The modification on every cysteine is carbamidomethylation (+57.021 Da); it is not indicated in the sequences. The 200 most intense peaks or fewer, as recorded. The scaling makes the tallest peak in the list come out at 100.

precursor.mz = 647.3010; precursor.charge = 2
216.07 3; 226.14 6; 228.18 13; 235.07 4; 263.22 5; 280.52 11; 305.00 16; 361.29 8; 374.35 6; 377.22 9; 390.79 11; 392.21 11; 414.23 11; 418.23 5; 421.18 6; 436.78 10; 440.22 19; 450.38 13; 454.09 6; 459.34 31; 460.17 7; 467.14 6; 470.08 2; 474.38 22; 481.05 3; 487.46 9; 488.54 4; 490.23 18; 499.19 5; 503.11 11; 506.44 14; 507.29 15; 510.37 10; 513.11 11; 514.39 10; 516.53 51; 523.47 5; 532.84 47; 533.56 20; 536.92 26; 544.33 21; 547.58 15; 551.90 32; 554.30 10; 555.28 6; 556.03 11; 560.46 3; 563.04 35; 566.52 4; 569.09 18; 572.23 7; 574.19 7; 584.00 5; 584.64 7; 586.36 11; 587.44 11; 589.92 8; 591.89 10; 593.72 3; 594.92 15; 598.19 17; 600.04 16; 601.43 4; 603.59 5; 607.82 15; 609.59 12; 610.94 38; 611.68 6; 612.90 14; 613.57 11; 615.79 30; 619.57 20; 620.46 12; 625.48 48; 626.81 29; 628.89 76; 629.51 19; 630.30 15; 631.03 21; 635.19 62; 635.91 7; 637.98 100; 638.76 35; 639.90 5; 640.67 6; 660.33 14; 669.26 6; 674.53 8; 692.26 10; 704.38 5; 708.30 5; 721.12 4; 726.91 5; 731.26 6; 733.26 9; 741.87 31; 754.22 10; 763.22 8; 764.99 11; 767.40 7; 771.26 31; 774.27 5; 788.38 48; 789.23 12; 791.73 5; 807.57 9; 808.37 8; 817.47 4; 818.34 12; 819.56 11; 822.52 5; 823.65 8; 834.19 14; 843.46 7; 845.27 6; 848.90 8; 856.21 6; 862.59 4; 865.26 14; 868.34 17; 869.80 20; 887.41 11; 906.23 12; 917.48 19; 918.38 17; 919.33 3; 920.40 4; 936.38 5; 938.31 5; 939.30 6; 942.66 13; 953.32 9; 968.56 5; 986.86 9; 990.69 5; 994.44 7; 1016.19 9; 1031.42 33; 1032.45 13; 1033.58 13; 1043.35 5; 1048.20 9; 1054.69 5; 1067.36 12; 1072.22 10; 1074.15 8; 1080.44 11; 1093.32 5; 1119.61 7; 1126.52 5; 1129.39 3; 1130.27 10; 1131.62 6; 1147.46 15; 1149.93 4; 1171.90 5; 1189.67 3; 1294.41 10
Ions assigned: 374.35 y3 +QVK, 487.46 y4 +L, 731.26 y6 +DE, 788.38 y7 +G, 917.48 y8 +E, 459.34 y8^2+, 1031.42 y9 +N, 516.53 y9^2+, 263.22 b2 +DF, 377.22 b3 +N, 563.04 b5 +EG, 920.40 b8 +DEL, 1048.20 b9 +Q, 1147.46 b10 +V, 228.18 y2-18, 1129.39 b10-18, 235.07 a2, 637.98 prec-18^2+, 1032.45 y9 13C
Best hit: DFNEGDELQVK
Estimated confidence: 0.99
Theoretical neutral mass: 1292.5885 Da
Error: -0.8 ppm
Matched intensity: 20%
Cleavages seen: 8 of 10
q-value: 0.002
Protein match: Transmembrane 9 superfamily member (KP509_35G001000, A0A8T2QDV7)
Order not fixed by the main ion series: D1-F2, D6-E7

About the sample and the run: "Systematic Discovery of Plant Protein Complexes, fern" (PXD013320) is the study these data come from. Species: Ceratopteris richardii. Sample details: run type: fraction series; material: frond extract; extract: native extract, size exclusion chromatography. Protease used: trypsin. Mass spectrometer: Orbitrap Fusion. Fragment tolerance: 0.5 m/z.